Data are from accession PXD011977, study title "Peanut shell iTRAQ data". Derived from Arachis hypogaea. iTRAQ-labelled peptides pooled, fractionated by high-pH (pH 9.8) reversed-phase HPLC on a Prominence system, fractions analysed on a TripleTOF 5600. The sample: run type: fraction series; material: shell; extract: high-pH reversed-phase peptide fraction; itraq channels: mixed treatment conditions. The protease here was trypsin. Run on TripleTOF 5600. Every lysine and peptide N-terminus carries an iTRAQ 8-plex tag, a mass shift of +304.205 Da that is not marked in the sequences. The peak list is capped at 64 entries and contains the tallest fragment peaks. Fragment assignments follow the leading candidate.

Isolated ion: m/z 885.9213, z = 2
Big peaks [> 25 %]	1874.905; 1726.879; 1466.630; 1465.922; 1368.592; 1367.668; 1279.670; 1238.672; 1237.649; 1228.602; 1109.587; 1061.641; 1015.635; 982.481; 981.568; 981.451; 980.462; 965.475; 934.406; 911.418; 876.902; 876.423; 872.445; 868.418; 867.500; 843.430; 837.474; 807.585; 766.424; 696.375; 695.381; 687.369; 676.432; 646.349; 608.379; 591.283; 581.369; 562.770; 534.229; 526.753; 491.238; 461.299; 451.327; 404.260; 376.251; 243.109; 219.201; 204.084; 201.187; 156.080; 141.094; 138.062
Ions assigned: y2 (243.11); b2 (461.30); y4 (534.23); b3 (608.38); b6 (837.47); y8 (934.41); b9 (1109.59); b10 (1237.65)
Candidates:
#1 VGFSAASGQQYQSH (confidence 80%)
Precursor neutral mass: 1769.828 Da